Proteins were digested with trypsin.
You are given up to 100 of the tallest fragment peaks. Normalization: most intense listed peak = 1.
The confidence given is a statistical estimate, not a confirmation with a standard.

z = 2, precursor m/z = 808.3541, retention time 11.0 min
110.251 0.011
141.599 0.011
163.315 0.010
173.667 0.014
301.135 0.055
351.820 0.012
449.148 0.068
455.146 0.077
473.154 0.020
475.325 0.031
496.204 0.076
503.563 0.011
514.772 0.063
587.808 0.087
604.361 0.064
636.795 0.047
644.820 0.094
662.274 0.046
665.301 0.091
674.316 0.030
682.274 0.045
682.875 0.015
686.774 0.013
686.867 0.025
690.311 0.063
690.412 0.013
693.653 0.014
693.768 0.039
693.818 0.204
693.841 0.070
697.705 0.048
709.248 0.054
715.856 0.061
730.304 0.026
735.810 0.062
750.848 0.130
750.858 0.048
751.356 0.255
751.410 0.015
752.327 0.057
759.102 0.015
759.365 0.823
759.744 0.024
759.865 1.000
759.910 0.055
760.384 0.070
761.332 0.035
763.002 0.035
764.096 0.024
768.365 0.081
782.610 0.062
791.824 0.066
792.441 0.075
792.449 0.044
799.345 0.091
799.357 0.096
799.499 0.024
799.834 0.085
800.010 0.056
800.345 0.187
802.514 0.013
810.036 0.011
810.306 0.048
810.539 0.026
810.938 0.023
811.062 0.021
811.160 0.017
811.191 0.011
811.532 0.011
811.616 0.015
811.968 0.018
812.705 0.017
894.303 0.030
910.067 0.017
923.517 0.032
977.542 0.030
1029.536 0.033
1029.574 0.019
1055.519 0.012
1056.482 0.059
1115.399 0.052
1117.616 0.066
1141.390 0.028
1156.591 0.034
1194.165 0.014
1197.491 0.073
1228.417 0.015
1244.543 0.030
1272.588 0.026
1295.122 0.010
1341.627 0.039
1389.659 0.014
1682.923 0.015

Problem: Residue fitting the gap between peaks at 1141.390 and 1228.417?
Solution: The two peaks differ by 87.027; this matches serine (S), residue mass 87.032.

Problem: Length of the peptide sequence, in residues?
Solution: Residue count: 15.

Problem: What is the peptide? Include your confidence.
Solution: NDNGAS[Phospho]GQTSESIKK (almost certain, 98%)

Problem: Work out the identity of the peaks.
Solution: 475.33 is y4 | 587.81 is y12-H3PO4²⁺ | 636.80 is y12²⁺ | 693.82 is y13²⁺ | 759.37 is precursor-H3PO4²⁺ | 759.87 is precursor-H3PO4²⁺ M+1 | 792.45 is y7 | 799.35 is precursor-H2O²⁺ | 799.83 is precursor-NH3²⁺ | 1141.39 is b11 | 1228.42 is b12 | 1272.59 is y12